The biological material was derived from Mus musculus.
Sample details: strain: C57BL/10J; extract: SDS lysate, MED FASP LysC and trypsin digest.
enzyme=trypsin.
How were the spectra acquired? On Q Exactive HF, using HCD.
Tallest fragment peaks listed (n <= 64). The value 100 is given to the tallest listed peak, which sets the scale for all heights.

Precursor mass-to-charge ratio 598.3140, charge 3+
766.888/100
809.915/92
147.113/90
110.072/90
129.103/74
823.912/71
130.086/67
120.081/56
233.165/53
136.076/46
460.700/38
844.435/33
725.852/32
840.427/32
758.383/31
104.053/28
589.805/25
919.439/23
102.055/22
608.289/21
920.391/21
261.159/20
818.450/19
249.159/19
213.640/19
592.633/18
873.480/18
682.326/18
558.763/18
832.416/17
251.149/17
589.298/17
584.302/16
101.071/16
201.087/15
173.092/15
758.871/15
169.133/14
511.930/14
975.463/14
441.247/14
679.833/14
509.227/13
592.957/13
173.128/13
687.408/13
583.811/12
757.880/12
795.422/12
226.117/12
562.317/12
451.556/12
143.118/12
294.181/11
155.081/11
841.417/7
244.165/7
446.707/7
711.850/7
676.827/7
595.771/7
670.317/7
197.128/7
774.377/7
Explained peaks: 766.888 -> y14^2+; 147.113 -> y1; 129.103 -> y1-18; 823.912 -> b15^2+; 130.086 -> y1-17; 120.081 -> immonium F; 233.165 -> a2; 844.435 -> b8; 725.852 -> b13^2+; 840.427 -> y15^2+; 758.383 -> y14-17^2+; 104.053 -> immonium M; 102.055 -> immonium E; 261.159 -> b2; 818.450 -> y7; 592.633 -> precursor-17^3+; 682.326 -> b12^2+; 169.133 -> int PV-28; 975.463 -> b9; 687.408 -> y6; 757.880 -> y14-18^2+; 595.771 -> b11-17^2+; 197.128 -> int PV; 774.377 -> b14^2+
Best hit: IFPRGSGEMMTRSPVK (confidence 99%)
Mods: none
Precursor mass error: +4.3 ppm
Share of listed intensity explained: 52%